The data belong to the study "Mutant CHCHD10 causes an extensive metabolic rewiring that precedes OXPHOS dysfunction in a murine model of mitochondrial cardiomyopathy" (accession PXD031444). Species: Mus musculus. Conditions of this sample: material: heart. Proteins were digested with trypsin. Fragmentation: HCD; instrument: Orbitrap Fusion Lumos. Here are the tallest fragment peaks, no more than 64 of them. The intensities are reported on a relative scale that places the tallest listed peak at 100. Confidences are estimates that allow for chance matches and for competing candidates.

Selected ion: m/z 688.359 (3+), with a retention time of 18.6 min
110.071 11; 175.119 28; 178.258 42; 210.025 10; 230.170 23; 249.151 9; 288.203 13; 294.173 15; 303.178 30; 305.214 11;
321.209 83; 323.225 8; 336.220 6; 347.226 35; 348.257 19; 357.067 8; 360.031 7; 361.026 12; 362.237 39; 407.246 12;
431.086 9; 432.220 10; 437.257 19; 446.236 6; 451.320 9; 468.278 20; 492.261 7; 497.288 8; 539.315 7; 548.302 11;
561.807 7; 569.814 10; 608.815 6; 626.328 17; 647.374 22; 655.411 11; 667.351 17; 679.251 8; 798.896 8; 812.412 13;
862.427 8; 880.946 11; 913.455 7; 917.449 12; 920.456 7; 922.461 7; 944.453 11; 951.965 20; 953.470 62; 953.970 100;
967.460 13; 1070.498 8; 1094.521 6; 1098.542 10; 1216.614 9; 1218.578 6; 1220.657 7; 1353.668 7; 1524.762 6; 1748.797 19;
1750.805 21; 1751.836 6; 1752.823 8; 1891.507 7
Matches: {"(+304.21)-YAGTDEEK(+304.21)EEQR": "confident"}
Explained intensity: 17% | Bonds covered: 8 of 11 | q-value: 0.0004
Ions assigned: 175.12 = y1 +R; 303.18 = y2 +Q; 432.22 = y3 +E; 497.29 = y5²⁺ +K(+304.21)E; 561.81 = y6²⁺ +E; 626.33 = y7²⁺ +E; 468.28 = b1 +(+304.21)-Y; 539.32 = b2 +A; 812.41 = b5 +GTD; 1070.50 = b7 +EE; 880.95 = b10²⁺ +K(+304.21)EE; 305.21 = tag ion